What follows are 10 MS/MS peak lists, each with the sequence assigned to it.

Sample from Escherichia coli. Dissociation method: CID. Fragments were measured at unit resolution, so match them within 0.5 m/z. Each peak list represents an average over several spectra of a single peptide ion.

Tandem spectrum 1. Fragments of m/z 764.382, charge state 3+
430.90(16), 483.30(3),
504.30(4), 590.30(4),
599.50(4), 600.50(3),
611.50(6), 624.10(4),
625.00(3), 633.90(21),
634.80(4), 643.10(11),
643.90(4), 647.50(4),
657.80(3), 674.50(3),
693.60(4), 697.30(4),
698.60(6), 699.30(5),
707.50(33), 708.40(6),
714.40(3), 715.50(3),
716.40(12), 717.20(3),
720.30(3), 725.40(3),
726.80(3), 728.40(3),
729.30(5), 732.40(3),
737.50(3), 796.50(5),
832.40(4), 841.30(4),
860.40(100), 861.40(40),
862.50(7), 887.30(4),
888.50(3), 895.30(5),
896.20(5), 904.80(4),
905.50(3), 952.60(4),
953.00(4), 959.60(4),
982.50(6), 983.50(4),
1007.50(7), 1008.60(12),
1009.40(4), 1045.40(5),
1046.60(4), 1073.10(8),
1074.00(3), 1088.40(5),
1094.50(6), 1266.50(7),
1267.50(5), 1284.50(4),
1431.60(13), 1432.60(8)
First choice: LANALQNAGESQSFPPYNIEK, fairly high, 90%
Backbone bonds with an ion: 9 of 20
Peak identities: 860.40 is y7; 430.90 is y7(2+); 1007.50 is y8; 1094.50 is y9; 483.30 is b5; 725.40 is b7; 796.50 is b8; 982.50 is b10; 1284.50 is b13; 643.10 is b13(2+); 1431.60 is b14; 716.40 is b14(2+); 1008.60 is b19(2+); 1073.10 is b20(2+); 633.90 is b13-H2O(2+); 707.50 is b14-H2O(2+); 861.40 is y7+i; 983.50 is b10+i; 1432.60 is b14+i

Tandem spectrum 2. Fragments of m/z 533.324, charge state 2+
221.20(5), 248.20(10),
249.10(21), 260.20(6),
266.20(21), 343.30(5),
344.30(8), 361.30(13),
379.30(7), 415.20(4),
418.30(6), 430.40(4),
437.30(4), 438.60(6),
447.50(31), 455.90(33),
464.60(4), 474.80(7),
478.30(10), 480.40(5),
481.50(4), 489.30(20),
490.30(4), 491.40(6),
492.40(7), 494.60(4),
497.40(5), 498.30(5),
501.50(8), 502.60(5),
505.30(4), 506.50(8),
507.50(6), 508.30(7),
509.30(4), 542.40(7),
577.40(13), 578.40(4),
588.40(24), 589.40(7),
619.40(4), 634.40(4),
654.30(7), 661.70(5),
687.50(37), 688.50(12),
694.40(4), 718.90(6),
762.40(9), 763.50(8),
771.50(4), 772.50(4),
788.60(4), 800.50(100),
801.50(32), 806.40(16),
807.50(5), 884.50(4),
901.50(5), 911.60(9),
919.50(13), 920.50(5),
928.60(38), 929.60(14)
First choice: HQLVVTQLK, high, 99%
Backbone bonds with an ion: 7 of 8
Peak identities: 260.20 is y2; 489.30 is y4; 588.40 is y5; 687.50 is y6; 344.30 is y6(2+); 800.50 is y7; 928.60 is y8; 266.20 is b2; 379.30 is b3; 478.30 is b4; 577.40 is b5; 806.40 is b7; 919.50 is b8; 911.60 is y8-NH3; 455.90 is y8-H2O(2+); 248.20 is b2-H2O; 249.10 is b2-NH3; 361.30 is b3-H2O; 901.50 is b8-H2O; 490.30 is y4+i; 578.40 is b5+i; 589.40 is y5+i; 688.50 is y6+i; 801.50 is y7+i; 807.50 is b7+i; 920.50 is b8+i; 929.60 is y8+i

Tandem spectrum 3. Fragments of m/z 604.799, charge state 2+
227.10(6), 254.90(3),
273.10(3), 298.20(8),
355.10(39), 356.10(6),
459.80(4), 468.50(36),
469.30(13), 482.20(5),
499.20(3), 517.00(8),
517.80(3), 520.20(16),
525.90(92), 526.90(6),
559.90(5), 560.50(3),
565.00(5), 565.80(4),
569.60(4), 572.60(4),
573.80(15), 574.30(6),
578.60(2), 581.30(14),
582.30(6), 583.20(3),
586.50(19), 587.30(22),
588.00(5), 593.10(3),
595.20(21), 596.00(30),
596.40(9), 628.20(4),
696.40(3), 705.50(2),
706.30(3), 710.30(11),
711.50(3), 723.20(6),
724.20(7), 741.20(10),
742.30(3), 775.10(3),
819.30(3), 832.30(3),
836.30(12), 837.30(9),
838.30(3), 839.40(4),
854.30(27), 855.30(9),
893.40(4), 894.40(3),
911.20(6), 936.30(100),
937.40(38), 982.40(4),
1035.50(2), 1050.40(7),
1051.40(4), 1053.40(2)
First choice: GTNPEELIGAAH, high, 99%
Backbone bonds with an ion: 10 of 11
Peak identities: 227.10 is y2; 298.20 is y3; 355.10 is y4; 581.30 is y6; 710.30 is y7; 839.40 is y8; 936.30 is y9; 1050.40 is y10; 525.90 is y10(2+); 273.10 is b3; 499.20 is b5; 628.20 is b6; 741.20 is b7; 854.30 is b8; 982.40 is b10; 1053.40 is b11; 254.90 is b3-H2O; 482.20 is b5-NH3; 723.20 is b7-H2O; 724.20 is b7-NH3; 836.30 is b8-H2O; 893.40 is b9-H2O; 1035.50 is b11-H2O; 468.50 is y9(2+) or y5; 596.00 is precursor-H2O(2+); 356.10 is y4+i; 582.30 is y6+i; 742.30 is b7+i; 855.30 is b8+i; 937.40 is y9+i; 1051.40 is y10+i

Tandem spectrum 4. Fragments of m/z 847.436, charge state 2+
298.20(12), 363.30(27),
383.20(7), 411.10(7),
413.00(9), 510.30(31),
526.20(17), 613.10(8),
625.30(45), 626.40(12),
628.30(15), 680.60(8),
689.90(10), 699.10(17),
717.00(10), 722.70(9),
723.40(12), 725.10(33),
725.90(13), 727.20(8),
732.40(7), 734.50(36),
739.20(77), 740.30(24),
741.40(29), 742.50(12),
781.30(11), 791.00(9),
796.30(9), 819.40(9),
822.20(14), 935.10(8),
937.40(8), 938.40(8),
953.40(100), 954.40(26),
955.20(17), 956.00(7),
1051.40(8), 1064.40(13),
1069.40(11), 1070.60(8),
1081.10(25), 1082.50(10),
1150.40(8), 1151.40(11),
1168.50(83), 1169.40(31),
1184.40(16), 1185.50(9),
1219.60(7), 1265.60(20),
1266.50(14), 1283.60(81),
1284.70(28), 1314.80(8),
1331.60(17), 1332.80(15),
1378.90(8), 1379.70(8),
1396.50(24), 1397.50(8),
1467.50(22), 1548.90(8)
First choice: LLALDSQLTNDFSEK, high, 99%
Backbone bonds with an ion: 11 of 14
Peak identities: 363.30 is y3; 510.30 is y4; 625.30 is y5; 739.20 is y6; 953.40 is y8; 1168.50 is y10; 1283.60 is y11; 1396.50 is y12; 699.10 is y12(2+); 1467.50 is y13; 734.50 is y13(2+); 791.00 is y14(2+); 298.20 is b3; 411.10 is b4; 526.20 is b5; 613.10 is b6; 741.40 is b7; 1069.40 is b10; 1184.40 is b11; 1331.60 is b12; 822.20 is y7-H2O; 1064.40 is y9-NH3; 1150.40 is y10-H2O; 1151.40 is y10-NH3; 723.40 is b7-H2O; 937.40 is b9-H2O; 1051.40 is b10-H2O; 383.20 is a4; 626.40 is y5+i; 740.30 is y6+i; 742.50 is b7+i; 954.40 is y8+i; 1070.60 is b10+i; 1169.40 is y10+i; 1185.50 is b11+i; 1284.70 is y11+i; 1397.50 is y12+i

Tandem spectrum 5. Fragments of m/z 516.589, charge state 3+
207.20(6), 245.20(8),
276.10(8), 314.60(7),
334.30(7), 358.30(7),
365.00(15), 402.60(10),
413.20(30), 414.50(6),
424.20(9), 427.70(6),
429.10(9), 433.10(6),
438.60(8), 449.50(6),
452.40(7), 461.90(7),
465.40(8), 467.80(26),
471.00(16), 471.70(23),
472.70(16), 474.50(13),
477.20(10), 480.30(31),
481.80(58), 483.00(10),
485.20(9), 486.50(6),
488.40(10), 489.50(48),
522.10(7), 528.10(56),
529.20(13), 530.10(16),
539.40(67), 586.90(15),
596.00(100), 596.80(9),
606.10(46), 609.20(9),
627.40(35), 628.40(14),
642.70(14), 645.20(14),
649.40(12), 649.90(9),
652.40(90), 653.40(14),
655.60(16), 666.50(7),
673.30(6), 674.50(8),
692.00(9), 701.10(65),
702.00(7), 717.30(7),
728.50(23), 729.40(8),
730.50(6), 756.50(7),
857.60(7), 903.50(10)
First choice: M[+15.9949]PLLDSFTVDHTR, high, 99%
Backbone bonds with an ion: 11 of 12
Peak identities: 276.10 is y2; 413.20 is y3; 207.20 is y3(2+); 528.10 is y4; 627.40 is y5; 728.50 is y6; 365.00 is y6(2+); 481.80 is y8(2+); 539.40 is y9(2+); 596.00 is y10(2+); 652.40 is y11(2+); 701.10 is y12(2+); 467.80 is y12(3+); 245.20 is b2; 358.30 is b3; 673.30 is b6; 692.00 is y12-H2O(2+); 903.50 is b8-H2O; 452.40 is b8-H2O(2+); 529.20 is y4+i; 628.40 is y5+i; 729.40 is y6+i

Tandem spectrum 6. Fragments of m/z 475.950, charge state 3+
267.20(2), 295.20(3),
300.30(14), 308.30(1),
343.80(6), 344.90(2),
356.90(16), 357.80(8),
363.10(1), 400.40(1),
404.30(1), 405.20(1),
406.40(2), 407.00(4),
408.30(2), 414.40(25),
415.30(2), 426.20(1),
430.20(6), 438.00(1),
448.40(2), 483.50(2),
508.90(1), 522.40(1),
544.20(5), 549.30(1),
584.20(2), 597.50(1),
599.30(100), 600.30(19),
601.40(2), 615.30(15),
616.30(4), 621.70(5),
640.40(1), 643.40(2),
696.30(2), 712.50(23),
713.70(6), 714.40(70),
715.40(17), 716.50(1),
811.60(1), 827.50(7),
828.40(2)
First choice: LAFEPGVIPELLK, fairly high, 90%
Backbone bonds with an ion: 4 of 12
Peak identities: 599.30 is y5; 300.30 is y5(2+); 712.50 is y6; 356.90 is y6(2+); 406.40 is y7(2+); 483.50 is y9(2+); 615.30 is b6; 714.40 is b7; 827.50 is b8; 414.40 is b8(2+); 600.30 is y5+i; 616.30 is b6+i; 715.40 is b7+i; 828.40 is b8+i

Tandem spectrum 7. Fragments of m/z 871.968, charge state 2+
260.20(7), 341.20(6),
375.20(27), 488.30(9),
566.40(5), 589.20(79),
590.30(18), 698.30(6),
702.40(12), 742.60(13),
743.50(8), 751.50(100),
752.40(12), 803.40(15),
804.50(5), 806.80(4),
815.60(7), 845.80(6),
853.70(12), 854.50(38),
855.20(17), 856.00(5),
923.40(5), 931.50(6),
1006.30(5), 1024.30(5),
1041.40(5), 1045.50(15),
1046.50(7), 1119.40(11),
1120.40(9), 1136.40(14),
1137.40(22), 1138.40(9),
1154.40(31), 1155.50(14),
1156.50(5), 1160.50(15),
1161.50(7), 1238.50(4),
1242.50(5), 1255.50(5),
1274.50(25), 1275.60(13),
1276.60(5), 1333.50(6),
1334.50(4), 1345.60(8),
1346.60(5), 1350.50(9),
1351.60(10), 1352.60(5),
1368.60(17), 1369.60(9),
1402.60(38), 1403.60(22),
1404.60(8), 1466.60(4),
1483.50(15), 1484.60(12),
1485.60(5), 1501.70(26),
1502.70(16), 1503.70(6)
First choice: IQVGANDNQTITIDLK, high, 99%
Backbone bonds with an ion: 13 of 15
Peak identities: 260.20 is y2; 375.20 is y3; 488.30 is y4; 589.20 is y5; 702.40 is y6; 803.40 is y7; 931.50 is y8; 1045.50 is y9; 1160.50 is y10; 1274.50 is y11; 1345.60 is y12; 1402.60 is y13; 1501.70 is y14; 751.50 is y14(2+); 341.20 is b3; 698.30 is b7; 1041.40 is b10; 1154.40 is b11; 1255.50 is b12; 1368.60 is b13; 1483.50 is b14; 923.40 is b9-NH3; 1024.30 is b10-NH3; 1136.40 is b11-H2O; 1137.40 is b11-NH3; 1238.50 is b12-NH3; 1350.50 is b13-H2O; 1351.60 is b13-NH3; 1466.60 is b14-NH3; 590.30 is y5+i; 804.50 is y7+i; 1046.50 is y9+i; 1138.40 is b11-NH3+i; 1155.50 is b11+i; 1161.50 is y10+i; 1275.60 is y11+i; 1346.60 is y12+i; 1352.60 is b13-NH3+i; 1369.60 is b13+i; 1403.60 is y13+i; 1484.60 is b14+i; 1502.70 is y14+i

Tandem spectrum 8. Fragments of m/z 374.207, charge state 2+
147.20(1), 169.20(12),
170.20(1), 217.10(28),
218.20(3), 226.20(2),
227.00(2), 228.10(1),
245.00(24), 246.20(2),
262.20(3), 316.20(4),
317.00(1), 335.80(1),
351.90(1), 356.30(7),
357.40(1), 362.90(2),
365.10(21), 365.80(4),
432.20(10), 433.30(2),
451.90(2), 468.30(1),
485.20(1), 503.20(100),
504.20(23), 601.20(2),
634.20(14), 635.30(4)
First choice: IMAGIDK, high, 99%
Backbone bonds with an ion: 4 of 6
Peak identities: 262.20 is y2; 432.20 is y4; 503.20 is y5; 634.20 is y6; 245.00 is b2; 316.20 is b3; 217.10 is a2; 365.10 is precursor-H2O(2+); 433.30 is y4+i; 504.20 is y5+i; 635.30 is y6+i

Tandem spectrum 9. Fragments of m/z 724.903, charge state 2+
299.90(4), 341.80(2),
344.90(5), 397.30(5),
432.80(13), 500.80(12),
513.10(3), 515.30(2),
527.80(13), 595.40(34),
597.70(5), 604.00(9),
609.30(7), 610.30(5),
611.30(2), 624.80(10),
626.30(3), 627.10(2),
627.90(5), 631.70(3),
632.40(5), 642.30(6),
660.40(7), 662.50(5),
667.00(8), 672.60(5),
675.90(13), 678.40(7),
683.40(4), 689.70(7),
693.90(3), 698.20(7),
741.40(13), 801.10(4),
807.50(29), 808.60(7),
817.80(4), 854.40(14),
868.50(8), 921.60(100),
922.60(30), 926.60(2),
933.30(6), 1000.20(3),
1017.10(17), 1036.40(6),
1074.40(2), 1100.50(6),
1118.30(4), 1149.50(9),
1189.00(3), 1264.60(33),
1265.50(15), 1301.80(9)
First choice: LADDINVLYTAIK, high, 99%
Backbone bonds with an ion: 6 of 12
Peak identities: 595.40 is y5; 807.50 is y7; 921.60 is y8; 1149.50 is y10; 1264.60 is y11; 299.90 is b3; 642.30 is b6; 741.40 is b7; 854.40 is b8; 397.30 is b4-H2O; 1100.50 is b10-H2O; 808.60 is y7+i; 922.60 is y8+i; 1265.50 is y11+i

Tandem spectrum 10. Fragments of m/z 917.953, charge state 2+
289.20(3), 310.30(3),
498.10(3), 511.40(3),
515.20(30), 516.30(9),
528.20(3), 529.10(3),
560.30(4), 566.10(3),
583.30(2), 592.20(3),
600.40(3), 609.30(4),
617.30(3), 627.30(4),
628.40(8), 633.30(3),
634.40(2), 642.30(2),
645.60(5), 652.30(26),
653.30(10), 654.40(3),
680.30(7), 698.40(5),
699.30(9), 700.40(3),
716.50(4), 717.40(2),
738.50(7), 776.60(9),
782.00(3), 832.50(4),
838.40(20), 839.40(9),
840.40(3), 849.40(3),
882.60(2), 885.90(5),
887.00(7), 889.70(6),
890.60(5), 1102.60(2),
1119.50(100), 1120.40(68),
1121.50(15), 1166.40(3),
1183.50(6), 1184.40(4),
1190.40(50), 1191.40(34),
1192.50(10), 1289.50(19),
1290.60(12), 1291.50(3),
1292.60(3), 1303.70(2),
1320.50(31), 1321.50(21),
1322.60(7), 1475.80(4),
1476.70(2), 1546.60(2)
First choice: GNTSWVAPLAWHPENR, high, 99%
Backbone bonds with an ion: 10 of 15
Peak identities: 289.20 is y2; 515.20 is y4; 652.30 is y5; 838.40 is y6; 1119.50 is y9; 560.30 is y9(2+); 1190.40 is y10; 1289.50 is y11; 1475.80 is y12; 738.50 is y12(2+); 782.00 is y13(2+); 832.50 is y14(2+); 1183.50 is b11; 1320.50 is b12; 1546.60 is b14; 498.10 is y4-NH3; 1102.60 is y9-NH3; 528.20 is b5-H2O; 627.30 is b6-H2O; 628.40 is b6-NH3; 698.40 is b7-H2O; 699.30 is b7-NH3; 1166.40 is b11-NH3; 1303.70 is b12-NH3; 617.30 is a6; 1292.60 is a12; 516.30 is y4+i; 653.30 is y5+i; 700.40 is b7-NH3+i; 839.40 is y6+i; 1120.40 is y9+i; 1184.40 is b11+i; 1191.40 is y10+i; 1290.60 is y11+i; 1321.50 is b12+i; 1476.70 is y12+i